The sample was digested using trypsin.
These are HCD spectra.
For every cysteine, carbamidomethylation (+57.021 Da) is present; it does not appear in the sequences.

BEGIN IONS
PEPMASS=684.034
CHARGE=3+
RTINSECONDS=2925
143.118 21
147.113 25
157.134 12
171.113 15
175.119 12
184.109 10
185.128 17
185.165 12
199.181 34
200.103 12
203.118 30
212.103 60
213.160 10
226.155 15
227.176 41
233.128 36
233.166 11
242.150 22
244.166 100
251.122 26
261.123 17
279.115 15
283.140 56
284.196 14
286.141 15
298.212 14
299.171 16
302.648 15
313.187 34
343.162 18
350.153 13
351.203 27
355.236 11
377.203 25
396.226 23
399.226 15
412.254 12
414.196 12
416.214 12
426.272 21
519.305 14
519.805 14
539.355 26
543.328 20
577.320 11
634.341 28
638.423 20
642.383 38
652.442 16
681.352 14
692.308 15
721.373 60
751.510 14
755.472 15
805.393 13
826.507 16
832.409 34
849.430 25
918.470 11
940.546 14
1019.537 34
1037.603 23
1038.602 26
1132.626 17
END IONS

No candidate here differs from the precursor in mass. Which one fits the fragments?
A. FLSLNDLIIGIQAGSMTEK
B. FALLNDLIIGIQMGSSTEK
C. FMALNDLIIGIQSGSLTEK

It is C, FMALNDLIIGIQSGSLTEK. Matched b and y ions by option: 2 for A, 2 for B and 13 for C.

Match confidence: 99%
Labelled peaks:
| m/z | ion |
|---|---|
| 721.373 | y7 |
| 832.409 | y8-NH3 |
| 1019.537 | y10 |
| 634.341 | y6 |
| 251.122 | a2 |
| 849.430 | y8 |
| 147.113 | y1 |
| 377.203 | y3 |
| 343.162 | int(LND) |
| 1132.626 | y11 |
| 299.171 | int(ALN) |
| 279.115 | b2 |
| 692.308 | b6 |
| 284.196 | int(IIG) |
| 805.393 | b7 |
| 350.153 | b3 |
| 416.214 | y8-H2O++ |
| 412.254 | int(IGIQ) |
| 414.196 | int(ALND) |
| 577.320 | y5 |
| 918.470 | b8 |
Likely also present: LLIQALVPYPNAIVGEIPK (3+, m/z 683.41): b2 227.176, y2 244.166, b5 539.355, y6 642.383, b6 652.442, b7 751.510, y8 826.507, y9 940.546, y10 1037.603